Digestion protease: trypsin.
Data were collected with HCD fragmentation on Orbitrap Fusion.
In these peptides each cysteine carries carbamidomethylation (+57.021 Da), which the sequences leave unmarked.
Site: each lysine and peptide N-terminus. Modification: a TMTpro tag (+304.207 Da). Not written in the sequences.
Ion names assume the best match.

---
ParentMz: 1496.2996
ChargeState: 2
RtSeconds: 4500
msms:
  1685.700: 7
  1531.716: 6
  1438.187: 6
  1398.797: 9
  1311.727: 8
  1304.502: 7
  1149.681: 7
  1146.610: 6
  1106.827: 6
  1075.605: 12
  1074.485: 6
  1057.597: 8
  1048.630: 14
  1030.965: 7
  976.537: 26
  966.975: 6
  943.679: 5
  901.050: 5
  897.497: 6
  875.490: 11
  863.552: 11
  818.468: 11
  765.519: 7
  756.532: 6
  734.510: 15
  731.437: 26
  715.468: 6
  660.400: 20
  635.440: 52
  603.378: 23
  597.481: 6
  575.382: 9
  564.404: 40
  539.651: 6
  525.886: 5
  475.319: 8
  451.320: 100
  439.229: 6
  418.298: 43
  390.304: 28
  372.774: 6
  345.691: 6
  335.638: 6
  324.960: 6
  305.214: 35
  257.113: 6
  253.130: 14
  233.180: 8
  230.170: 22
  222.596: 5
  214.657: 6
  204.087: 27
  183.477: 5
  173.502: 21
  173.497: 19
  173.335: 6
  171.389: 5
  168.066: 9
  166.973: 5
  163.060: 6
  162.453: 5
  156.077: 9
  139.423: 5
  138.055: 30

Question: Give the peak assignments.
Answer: 305.214 tag ion; 390.304 a1; 418.298 b1; 451.320 y1; 475.319 b2; 564.404 y2; 575.382 a3; 603.378 b3; 635.440 y3; 660.400 b4; 731.437 b5; 734.510 y4; 818.468 b6; 863.552 y5; 875.490 b7; 976.537 b8; 1048.630 y7; 1057.597 b9-H2O; 1075.605 b9; 1149.681 y8

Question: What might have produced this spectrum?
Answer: IGQGASGTVYTAM[+15.9949]DVATGQEVAIK
Probability correct: 99%
Could also be: none found

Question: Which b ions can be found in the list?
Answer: b1, b2, b3, b4, b5, b6, b7, b8 and b9.